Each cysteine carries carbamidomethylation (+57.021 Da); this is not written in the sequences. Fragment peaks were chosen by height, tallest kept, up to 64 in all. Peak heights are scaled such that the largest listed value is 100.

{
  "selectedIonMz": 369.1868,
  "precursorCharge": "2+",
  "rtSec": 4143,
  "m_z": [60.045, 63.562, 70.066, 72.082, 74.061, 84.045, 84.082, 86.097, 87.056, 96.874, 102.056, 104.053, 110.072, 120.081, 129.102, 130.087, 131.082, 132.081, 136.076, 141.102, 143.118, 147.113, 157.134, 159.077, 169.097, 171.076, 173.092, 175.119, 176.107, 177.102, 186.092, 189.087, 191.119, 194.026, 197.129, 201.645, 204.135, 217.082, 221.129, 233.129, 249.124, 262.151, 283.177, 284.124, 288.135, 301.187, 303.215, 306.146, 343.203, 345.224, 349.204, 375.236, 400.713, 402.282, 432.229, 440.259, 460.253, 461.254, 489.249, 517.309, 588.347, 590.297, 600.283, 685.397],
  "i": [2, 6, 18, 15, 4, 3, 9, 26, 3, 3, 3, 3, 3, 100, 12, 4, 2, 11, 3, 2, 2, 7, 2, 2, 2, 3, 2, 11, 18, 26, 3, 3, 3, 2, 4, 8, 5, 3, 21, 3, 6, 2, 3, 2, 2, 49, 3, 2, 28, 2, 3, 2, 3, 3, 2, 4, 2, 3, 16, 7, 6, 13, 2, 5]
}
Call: FTGMPGK
Certainty: 99%
PTMs: none | Calculated monoisotopic mass: 736.3578 Da | Share of listed intensity explained: 53% | Cleavages seen: 6 of 6
Assignments: 70.066 -> immonium P, 74.061 -> immonium T, 84.082 -> immonium K-NH3, 104.053 -> immonium M, 120.081 -> immonium F, 129.102 -> y1-H2O, 130.087 -> y1-NH3, 131.082 -> TG-CO internal, 147.113 -> y1, 159.077 -> TG internal, 204.135 -> y2, 221.129 -> a2, 249.124 -> b2, 283.177 -> y3-H2O, 288.135 -> b3-H2O, 301.187 -> y3, 306.146 -> b3, 432.229 -> y4, 489.249 -> y5, 590.297 -> y6

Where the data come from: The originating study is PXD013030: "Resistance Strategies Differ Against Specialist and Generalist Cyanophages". The study examines how naturally resistant marine Synechococcus cyanobacteria resist infection by specialist and generalist cyanophages, and whether resistance acts outside the cell (blocking entry) or inside it (arrest during infection). Proteomics was run on cyanobacterial cultures infected with cyanophages, plus an uninfected culture. Recorded for this sample: organism: Synechococcus; treatment: cyanophage infection. Proteins were subjected to digestion with trypsin. Mass spectrometer Q Exactive, fragmentation HCD.